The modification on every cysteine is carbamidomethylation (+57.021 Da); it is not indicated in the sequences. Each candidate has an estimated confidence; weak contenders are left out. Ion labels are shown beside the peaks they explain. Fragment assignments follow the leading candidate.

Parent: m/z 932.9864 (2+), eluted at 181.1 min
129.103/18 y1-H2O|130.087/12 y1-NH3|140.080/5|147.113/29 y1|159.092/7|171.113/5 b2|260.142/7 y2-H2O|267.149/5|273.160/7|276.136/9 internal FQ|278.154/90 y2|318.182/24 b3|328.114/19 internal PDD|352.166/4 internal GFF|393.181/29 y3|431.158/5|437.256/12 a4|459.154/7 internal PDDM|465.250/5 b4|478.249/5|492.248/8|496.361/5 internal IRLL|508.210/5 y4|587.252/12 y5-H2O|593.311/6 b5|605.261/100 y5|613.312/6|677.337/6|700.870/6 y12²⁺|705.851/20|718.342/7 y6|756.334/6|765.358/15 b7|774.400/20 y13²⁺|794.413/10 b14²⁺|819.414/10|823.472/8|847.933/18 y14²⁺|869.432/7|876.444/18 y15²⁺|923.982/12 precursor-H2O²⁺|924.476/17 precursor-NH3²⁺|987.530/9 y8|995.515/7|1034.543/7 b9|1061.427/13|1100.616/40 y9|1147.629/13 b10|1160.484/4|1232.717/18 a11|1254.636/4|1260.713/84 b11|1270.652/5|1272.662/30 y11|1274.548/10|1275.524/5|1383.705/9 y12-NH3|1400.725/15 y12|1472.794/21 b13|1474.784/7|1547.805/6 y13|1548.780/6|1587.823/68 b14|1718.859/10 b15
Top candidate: IGFFQGDIRLLPDDMK
Reliability: confident, 99%
PTMs: none; Formula: C85H133N21O24S; Monoisotopic mass: 1863.9553 Da; Precursor mass error: +1.6 ppm; Bond coverage: 14 of 15; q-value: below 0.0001; Measured neutral mass: 1863.958 Da; Order not fixed by the main ion series: G6-D7

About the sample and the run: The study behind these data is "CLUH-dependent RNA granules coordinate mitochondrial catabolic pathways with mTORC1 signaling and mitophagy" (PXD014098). Sample from Mus musculus. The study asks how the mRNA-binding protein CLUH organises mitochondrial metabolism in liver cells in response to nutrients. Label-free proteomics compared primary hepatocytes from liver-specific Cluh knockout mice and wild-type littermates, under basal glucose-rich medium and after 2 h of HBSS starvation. Sample details: material: primary hepatocytes; genotype: liver-specific Cluh knockout. The proteins had been digested by trypsin. Which instrument and fragmentation? Q Exactive and HCD.